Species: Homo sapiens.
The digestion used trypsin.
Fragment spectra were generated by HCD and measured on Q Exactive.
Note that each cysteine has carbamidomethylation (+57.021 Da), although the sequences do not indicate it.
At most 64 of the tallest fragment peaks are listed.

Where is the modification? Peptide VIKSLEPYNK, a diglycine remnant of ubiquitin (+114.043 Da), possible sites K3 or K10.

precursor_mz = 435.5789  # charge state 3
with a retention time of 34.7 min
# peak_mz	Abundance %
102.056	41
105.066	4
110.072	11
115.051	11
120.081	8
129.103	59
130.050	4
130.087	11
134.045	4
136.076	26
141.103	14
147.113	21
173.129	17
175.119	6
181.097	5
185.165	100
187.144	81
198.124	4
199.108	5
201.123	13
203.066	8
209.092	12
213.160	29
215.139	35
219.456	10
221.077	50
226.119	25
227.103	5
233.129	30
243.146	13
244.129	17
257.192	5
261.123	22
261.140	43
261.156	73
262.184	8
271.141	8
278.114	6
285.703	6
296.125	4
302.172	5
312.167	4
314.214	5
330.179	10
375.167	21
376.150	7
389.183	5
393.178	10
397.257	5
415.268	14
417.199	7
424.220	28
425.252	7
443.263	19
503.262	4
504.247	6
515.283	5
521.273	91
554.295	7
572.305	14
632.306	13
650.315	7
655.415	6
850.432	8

Modification at K3 explains y4^2 at 261.140, y3 at 424.220 and y4 at 521.273; modification at K10 does not. The position is K3, as in VIK[GG]SLEPYNK.

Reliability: near certain
Assignments: 147.11 y1, 261.16 y2, 424.22 y3, 521.27 y4, 261.14 y4^2, 650.32 y5, 850.43 y7, 213.16 b2, 655.42 b5, 129.10 y1-H2O, 130.09 y1-NH3, 243.15 y2-H2O, 244.13 y2-NH3, 503.26 y4-H2O, 504.25 y4-NH3, 632.31 y5-H2O, 185.17 a2, 173.13 internal SL-CO, 199.11 internal EP-CO, 201.12 internal SL, 209.09 internal EP-H2O, 227.10 internal EP, 233.13 internal PY-CO, 261.12 internal PY, 278.11 internal YN, 312.17 internal K[GG]S-H2O, 330.18 internal K[GG]S, 375.17 internal PYN, 425.25 internal IK[GG]S-H2O, 443.26 internal IK[GG]S, 572.31 internal K[GG]SLE, 102.06 imm. E, 136.08 imm. Y